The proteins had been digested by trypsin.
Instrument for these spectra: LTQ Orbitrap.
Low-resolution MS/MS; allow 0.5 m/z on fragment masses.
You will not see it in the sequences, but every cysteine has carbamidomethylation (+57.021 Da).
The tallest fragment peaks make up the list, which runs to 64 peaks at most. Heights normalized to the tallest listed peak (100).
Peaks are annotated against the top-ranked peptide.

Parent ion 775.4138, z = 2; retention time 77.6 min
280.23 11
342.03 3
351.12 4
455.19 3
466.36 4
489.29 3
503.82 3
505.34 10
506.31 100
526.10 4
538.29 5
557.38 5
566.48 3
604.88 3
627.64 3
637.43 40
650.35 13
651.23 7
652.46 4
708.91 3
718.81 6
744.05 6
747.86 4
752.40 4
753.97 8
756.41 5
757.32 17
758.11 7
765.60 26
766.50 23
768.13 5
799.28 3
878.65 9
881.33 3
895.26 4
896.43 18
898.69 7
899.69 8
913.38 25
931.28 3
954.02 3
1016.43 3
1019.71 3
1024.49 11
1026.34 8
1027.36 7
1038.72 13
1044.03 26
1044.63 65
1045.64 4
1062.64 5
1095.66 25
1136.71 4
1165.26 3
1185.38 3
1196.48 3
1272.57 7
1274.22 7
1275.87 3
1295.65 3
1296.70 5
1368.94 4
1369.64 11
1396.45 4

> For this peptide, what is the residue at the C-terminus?
R, that is, arginine.

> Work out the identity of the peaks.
{"y4": 506.31, "b9": 1044.63, "y5": 637.43, "b7-NH3": 765.60, "b8": 913.38, "y9": 1095.66, "y7": 896.43, "b12": 1369.64, "y2": 280.23, "y8": 1024.49, "b9-H2O": 1026.34, "b9 iso1": 1045.64, "y4-NH3": 489.29, "y10^2": 604.88, "b4": 455.19, "b3": 342.03}

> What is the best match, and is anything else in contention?
1. LDLIAQQMMPEVR[Label:13C(6)] (confidence 0.99)

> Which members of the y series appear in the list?
y2, y4, y5, y7, y8, y9 and y10.

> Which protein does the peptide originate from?
V-type proton ATPase subunit E 1 (Atp6v1e1, P50518), residues 200 to 212.

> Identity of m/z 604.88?
At m/z 604.88 the ion is y10^2, which denotes the last 10 residues (IAQQMMPEVR), charge 2+.

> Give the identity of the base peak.
m/z: 506.31 | Ion: y4 | Description: the last 4 residues (PEVR), charge 1+